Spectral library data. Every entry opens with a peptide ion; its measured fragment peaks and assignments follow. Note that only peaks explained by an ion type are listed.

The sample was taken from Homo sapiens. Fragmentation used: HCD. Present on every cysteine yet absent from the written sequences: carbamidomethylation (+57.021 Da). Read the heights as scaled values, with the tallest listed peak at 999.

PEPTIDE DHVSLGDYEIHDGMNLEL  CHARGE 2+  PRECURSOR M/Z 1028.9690
> 110.072=82 = Imm-H
> 136.076=26 = Imm-Y
> 225.099=99 = a2
> 228.135=26 = int NL
> 235.083=54 = b2-H2O
> 237.135=27 = int HV
> 243.134=57 = y2-H2O
> 253.094=999 = b2
> 324.167=24 = a3
> 334.152=66 = b3-H2O
> 352.162=526 = b3
> 421.184=138 = b4-H2O
> 439.194=146 = b4
> 524.284=23 = a5
> 534.269=125 = b5-H2O
> 552.279=40 = b5
> 609.301=30 = b6
> 719.816=32 = b13 2+
> 724.328=53 = b7
> 833.352=27 = b15-H2O 2+
> 842.358=86 = b15 2+
> 898.900=38 = b16 2+
> 910.410=24 = y8-H2O
> 928.421=119 = y8
> 963.423=41 = b17 2+
> 1016.431=61 = b9
> 1041.507=40 = y9
> 1129.520=52 = b10
> 1381.605=23 = b12
> 1505.660=79 = y13
> 1618.736=34 = y14
> 1705.779=84 = y15
> 1804.847=38 = y16
P(correct): 0.99

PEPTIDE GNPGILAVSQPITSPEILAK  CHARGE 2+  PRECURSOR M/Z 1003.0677
> 129.102=37 = y1-H2O
> 147.112=80 = y1
> 155.081=113 = int PG
> 218.149=28 = y2
> 227.102=36 = int PE
> 252.096=30 = b3-NH3
> 268.164=262 = int PGI
> 269.122=30 = b3
> 309.118=92 = b4-NH3
> 326.145=142 = b4
> 331.232=89 = y3
> 340.183=28 = int PEI
> 381.249=124 = int PGIL
> 411.235=48 = a5
> 422.201=236 = b5-NH3
> 439.228=202 = b5
> 444.315=26 = y4
> 452.284=170 = int PGILA
> 535.290=165 = b6-NH3
> 551.354=126 = int PGILAV
> 552.306=151 = b6
> 606.324=354 = b7-NH3
> 623.345=146 = b7
> 670.412=277 = y6
> 705.389=237 = b8-NH3
> 722.417=279 = b8
> 757.444=130 = y7
> 858.484=141 = y8
> 917.537=96 = y18 2+
> 918.038=126 = y18 2+ M+1
> 937.497=48 = b10
> 1068.626=999 = y10
> 1179.657=117 = y11-NH3
> 1196.683=80 = y11
> 1283.719=545 = y12
> 1382.787=256 = y13
> 1453.823=226 = y14
P(correct): 0.98